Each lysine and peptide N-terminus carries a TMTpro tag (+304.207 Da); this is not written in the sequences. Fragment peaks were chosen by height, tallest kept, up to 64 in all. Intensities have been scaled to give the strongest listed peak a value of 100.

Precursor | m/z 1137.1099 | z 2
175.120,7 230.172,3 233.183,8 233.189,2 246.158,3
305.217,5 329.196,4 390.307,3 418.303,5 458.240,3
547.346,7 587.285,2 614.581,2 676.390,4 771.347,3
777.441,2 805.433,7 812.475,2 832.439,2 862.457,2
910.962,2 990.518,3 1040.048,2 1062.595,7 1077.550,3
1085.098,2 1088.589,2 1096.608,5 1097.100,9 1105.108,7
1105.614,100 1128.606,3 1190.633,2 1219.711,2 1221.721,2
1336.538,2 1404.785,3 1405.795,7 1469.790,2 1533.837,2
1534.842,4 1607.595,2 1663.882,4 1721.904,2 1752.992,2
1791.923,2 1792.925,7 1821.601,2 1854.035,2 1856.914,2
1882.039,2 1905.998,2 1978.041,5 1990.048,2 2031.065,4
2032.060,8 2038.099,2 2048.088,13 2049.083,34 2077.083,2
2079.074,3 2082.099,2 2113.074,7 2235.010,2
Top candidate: LEEEGQSLKEEM[Oxidation]AR
Match confidence: 90%
Explained intensity: 24%
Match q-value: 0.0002
Taxon: Mus musculus
Stretches of unproven order: K9-M12
Labelled peaks: y1 (175.12), y2 (246.16), tag ion (305.22), y3-64 (329.20), a1 (390.31), b1 (418.30), y4-64 (458.24), b2 (547.35), y5-64 (587.29), b3 (676.39), a4 (777.44), b4 (805.43), b5 (862.46), b6 (990.52), b7 (1077.55), precursor-64^2 (1105.11), precursor-17^2 (1128.61), b8 (1190.63), y8-64 (1219.71), y10-64 (1404.79), y11-64 (1533.84), y11-64 M+1 (1534.84), y13-64 (1791.92)

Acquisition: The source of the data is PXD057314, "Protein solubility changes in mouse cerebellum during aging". The sample is from Mus musculus. The sample: run type: fraction series; material: cerebellum; fraction: 42. The peptides result from digestion with trypsin. Mass spectrometer Orbitrap Exploris 480, fragmentation HCD.